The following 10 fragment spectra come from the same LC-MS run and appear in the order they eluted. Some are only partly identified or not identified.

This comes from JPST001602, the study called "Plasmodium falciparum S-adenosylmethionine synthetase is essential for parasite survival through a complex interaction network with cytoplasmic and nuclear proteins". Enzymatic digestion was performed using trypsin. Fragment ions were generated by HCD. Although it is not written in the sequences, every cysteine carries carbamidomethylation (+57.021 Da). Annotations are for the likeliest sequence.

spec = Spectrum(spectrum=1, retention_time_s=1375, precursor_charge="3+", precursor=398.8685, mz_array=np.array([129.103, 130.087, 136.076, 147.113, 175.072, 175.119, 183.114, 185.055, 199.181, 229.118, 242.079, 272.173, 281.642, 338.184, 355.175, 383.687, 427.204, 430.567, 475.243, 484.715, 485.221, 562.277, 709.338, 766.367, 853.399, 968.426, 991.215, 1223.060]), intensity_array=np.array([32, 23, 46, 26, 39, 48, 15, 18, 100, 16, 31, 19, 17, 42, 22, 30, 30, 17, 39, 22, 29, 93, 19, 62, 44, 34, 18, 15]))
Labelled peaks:
175.119  y1
338.184  y2
475.243  y3
562.277  y4
281.642  y4(2+)
709.338  y5
355.175  y5(2+)
766.367  y6
383.687  y6(2+)
853.399  y7
427.204  y7(2+)
968.426  y8
484.715  y8(2+)
199.181  a2
229.118  internal LD
136.076  Imm-Y
Possible peptides:
1. LLDSGFSHYR: near certain, 99%
Bond coverage: 8 of 9

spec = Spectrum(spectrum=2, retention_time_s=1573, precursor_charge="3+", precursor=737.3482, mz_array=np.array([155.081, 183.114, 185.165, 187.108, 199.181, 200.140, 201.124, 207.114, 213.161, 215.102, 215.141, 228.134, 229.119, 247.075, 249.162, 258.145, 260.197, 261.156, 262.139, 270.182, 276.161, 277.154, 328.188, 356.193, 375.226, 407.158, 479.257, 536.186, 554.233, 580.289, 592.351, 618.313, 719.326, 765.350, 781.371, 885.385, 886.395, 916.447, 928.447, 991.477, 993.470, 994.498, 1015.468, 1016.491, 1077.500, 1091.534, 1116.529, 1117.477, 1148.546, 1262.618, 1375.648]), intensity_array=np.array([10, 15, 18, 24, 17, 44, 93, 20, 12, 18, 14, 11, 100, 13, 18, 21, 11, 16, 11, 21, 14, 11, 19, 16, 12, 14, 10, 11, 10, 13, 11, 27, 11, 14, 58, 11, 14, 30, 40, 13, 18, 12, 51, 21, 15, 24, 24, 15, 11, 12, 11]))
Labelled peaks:
276.161  y2
375.226  y3
618.313  y5
781.371  y6
928.447  y7
1015.468  y8
1116.529  y9
885.385  y15(2+)
991.477  y17(2+)
229.119  b2
328.188  b3
993.470  b9
258.145  y2-H2O
1077.500  b10-NH3
201.124  a2
185.165  internal VL-CO
200.140  internal LN-CO
213.161  internal VL
228.134  internal LN
407.158  internal YNE
Possible peptides:
1. VEVLNHN[Deamidated]GETTSFYNEVEK: likely, 80%
2. VEVLN[Deamidated]HNGETTSFYNEVEK: long shot, 15%

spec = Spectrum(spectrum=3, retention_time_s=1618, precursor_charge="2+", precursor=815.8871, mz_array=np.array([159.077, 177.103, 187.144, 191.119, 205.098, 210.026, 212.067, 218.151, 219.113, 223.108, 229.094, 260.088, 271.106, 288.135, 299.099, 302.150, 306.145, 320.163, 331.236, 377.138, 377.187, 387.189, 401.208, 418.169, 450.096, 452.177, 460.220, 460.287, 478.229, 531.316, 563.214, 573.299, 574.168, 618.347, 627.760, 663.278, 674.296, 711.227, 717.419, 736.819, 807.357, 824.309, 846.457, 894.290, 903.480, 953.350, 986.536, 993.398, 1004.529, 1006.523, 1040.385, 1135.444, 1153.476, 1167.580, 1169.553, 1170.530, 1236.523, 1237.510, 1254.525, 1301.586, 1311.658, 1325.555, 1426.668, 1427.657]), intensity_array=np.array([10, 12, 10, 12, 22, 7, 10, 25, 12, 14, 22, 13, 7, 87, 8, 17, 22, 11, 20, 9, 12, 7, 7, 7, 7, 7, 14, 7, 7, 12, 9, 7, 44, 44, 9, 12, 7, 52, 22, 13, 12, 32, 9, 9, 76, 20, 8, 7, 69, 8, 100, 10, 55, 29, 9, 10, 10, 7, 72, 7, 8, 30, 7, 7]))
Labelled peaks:
218.151  y2
331.236  y3
531.316  y5
618.347  y6
717.419  y7
846.457  y8
903.480  y9
1004.529  y10
1167.580  y11
1311.658  y13
1426.668  y14
205.098  b2
1153.476  b12-H2O
177.103  a2
260.088  internal N[Deamidated]GS
387.189  internal TGEV
Possible peptides:
1. FGN[Deamidated]GSYTGEVSAEIAK: near certain, 99%
Bond coverage: 11 of 15

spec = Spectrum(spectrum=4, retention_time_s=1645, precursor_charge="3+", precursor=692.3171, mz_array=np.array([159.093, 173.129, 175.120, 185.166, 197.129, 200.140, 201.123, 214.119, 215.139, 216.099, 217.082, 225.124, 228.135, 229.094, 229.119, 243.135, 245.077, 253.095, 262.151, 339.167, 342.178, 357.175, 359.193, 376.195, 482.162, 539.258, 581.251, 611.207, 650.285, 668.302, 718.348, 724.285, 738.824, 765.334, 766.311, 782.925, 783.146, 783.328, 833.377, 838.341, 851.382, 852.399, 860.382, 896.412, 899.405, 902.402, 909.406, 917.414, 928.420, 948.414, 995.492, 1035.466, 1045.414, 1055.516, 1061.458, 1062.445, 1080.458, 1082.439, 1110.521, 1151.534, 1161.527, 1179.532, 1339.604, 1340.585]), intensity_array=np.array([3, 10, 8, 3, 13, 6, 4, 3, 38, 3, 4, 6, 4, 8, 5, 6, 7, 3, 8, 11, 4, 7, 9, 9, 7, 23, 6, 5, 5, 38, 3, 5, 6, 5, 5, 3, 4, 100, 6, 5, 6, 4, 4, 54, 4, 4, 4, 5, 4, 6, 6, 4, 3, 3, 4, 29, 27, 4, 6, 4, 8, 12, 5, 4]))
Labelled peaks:
175.120  y1
262.151  y2
376.195  y3
539.258  y4
668.302  y5
783.328  y6
896.412  y7
995.492  y8
1110.521  y9
738.824  y12(2+)
243.135  b2
357.175  b3
851.382  b7
1080.458  b9
1179.532  b10
650.285  y5-H2O
766.311  y6-NH3
225.124  b2-H2O
339.167  b3-H2O
718.348  b6-H2O
833.377  b7-H2O
948.414  b8-NH3
1062.445  b9-H2O
1161.527  b10-H2O
215.139  a2
1151.534  a10
200.140  internal LN-CO
201.123  internal LD-CO
217.082  internal DE-CO
228.135  internal LN
229.119  internal LD
245.077  internal DE
253.095  internal HD
482.162  internal HDNN[Deamidated]
Possible peptides:
1. ELNLEHDNN[Deamidated]VLDEYNSR: toss-up, 60%
2. ELNLEHDN[Deamidated]NVLDEYNSR: long shot, 35%

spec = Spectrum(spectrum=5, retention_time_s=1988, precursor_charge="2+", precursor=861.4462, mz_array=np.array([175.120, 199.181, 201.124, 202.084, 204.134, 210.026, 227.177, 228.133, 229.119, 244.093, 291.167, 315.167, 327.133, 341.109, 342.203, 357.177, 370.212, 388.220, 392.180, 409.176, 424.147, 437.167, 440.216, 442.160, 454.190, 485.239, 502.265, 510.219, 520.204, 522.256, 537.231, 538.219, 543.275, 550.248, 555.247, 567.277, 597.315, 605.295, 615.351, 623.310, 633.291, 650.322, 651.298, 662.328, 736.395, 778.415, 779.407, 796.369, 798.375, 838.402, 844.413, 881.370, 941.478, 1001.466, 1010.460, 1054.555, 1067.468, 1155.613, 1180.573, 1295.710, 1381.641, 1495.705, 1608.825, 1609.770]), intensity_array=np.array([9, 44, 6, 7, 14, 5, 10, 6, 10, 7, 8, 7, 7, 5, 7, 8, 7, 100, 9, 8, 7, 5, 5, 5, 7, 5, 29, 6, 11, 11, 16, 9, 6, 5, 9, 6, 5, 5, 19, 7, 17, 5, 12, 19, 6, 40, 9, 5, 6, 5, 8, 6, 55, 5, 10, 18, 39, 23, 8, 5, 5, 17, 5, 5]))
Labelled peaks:
204.134  y2
291.167  y3
388.220  y4
502.265  y5
615.351  y6
778.415  y7
941.478  y8
1054.555  y9
1155.613  y10
1495.705  y13
227.177  b2
342.203  b3
567.277  b5
370.212  y4-H2O
485.239  y5-NH3
550.248  b5-NH3
650.322  b6-H2O
651.298  b6-NH3
199.181  a2
201.124  internal LD-CO
228.133  internal LN
229.119  internal LD
327.133  internal YY
341.109  internal DNE[Dehydrated]
440.216  internal LYY
442.160  internal DNE[Dehydrated]T
Possible peptides:
1. LLDNE[Dehydrated]TLYYLNPSGK: likely, 80%
2. LLD[Dehydrated]NETLYYLNPSGK: long shot, 5%

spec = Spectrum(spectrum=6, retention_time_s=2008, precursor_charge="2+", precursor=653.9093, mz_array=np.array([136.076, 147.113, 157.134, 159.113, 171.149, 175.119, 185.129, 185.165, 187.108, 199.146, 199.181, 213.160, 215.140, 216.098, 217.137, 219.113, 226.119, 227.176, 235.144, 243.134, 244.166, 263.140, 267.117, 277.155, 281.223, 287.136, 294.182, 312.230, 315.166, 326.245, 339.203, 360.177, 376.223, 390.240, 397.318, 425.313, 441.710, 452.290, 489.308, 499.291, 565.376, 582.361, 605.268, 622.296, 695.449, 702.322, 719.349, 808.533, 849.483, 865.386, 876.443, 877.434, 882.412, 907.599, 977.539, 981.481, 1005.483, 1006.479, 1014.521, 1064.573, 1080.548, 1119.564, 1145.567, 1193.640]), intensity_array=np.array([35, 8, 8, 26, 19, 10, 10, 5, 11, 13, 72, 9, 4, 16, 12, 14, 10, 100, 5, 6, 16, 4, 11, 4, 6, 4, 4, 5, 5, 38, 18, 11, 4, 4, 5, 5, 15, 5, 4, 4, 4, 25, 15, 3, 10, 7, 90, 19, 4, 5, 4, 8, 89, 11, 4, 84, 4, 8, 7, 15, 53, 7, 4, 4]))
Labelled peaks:
147.113  y1
244.166  y2
582.361  y5
695.449  y6
808.533  y7
907.599  y8
185.129  b2
499.291  b5
157.134  a2
Possible peptides:
1. LASQVILPQIPK: likely, 75%

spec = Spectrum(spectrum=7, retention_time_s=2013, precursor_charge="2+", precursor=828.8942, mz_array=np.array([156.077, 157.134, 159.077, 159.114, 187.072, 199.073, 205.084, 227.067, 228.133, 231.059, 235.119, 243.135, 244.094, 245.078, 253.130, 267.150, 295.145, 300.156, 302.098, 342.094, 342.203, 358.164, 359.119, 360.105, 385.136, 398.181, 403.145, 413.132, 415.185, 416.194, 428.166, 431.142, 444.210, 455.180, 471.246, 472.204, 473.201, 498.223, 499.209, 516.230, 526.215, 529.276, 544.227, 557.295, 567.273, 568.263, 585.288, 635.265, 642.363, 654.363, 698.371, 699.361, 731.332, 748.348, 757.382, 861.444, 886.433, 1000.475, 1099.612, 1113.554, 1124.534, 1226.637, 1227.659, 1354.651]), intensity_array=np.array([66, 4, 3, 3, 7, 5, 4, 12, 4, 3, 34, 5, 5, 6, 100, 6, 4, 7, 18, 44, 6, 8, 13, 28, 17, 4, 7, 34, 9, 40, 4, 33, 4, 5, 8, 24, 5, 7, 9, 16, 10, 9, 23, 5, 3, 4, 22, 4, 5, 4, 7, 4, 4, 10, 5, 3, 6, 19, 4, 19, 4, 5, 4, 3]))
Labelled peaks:
156.077  y1
253.130  y2
416.194  y3
529.276  y4
642.363  y5
886.433  y7
1000.475  y8
1113.554  y9
1226.637  y10
245.078  b2
360.105  b3
431.142  b4
544.227  b5
235.119  y2-H2O
398.181  y3-H2O
227.067  b2-H2O
342.094  b3-H2O
413.132  b4-H2O
526.215  b5-H2O
403.145  a4
516.230  a5
159.077  internal DA-CO
187.072  internal DA
228.133  internal IN
244.094  internal NE
300.156  internal DAL
302.098  internal DDA
342.203  internal DII
358.164  internal EDI
359.119  internal NED
415.185  internal DDAL
471.246  internal EDII
472.204  internal INED
Possible peptides:
1. EDDALINEDIIYPH: near certain, 99%
Bond coverage: 11 of 13

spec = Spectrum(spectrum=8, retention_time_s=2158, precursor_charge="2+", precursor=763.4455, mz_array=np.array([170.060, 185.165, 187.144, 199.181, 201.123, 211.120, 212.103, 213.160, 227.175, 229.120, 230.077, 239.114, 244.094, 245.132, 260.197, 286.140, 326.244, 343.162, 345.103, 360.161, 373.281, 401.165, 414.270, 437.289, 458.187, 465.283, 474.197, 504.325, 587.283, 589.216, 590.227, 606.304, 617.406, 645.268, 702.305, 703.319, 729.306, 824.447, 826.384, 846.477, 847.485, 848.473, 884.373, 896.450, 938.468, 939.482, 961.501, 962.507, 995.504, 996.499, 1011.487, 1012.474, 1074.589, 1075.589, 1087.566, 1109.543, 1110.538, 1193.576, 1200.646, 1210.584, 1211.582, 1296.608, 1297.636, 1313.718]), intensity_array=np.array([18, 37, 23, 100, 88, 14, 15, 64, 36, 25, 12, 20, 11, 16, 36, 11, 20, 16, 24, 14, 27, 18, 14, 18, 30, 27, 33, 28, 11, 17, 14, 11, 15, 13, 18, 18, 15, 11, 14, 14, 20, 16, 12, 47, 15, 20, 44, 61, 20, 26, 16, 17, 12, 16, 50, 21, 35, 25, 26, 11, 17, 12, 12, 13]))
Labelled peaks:
1087.566  y10
1200.646  y11
213.160  b2
326.244  b3
185.165  a2
Possible peptides:
1. VLIIGDEIEQGIVK: toss-up, 40%

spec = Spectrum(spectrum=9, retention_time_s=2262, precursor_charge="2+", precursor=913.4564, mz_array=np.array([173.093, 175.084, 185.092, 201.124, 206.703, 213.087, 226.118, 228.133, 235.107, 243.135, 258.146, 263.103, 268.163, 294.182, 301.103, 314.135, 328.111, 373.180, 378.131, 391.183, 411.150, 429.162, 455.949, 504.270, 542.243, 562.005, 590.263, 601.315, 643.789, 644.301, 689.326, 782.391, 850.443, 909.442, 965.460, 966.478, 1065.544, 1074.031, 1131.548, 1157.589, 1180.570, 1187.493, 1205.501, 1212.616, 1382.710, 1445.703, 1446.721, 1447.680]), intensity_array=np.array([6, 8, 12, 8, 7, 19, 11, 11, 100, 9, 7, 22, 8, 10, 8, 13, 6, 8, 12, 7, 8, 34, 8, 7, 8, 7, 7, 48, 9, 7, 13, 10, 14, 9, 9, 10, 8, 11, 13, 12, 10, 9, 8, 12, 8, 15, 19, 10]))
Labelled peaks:
391.183  y3
504.270  y4
601.315  y5
1157.589  y9
1382.710  y11
228.133  b2
258.146  y2-H2O
Possible peptides:
1. INDTPQFYFVPLDEK: very likely, 90%
Bond coverage: 6 of 14

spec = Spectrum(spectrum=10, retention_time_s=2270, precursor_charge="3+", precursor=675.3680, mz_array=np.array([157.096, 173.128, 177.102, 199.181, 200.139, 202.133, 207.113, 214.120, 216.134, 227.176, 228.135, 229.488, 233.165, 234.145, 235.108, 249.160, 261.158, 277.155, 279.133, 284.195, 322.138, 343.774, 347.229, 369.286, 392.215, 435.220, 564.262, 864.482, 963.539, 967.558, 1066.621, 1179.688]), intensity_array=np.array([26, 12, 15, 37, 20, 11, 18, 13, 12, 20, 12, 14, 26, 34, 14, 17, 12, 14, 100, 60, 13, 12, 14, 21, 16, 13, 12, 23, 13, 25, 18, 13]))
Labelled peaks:
234.145  y2
347.229  y3
967.558  y9
1066.621  y10
1179.688  y11
157.096  b2
214.120  b3
216.134  y2-H2O
284.195  internal LVA
322.138  internal YSA
435.220  internal SAYL
Possible peptides:
1. GVGFYSAYLVADHVVVISK: very likely, 90%
Bond coverage: 7 of 18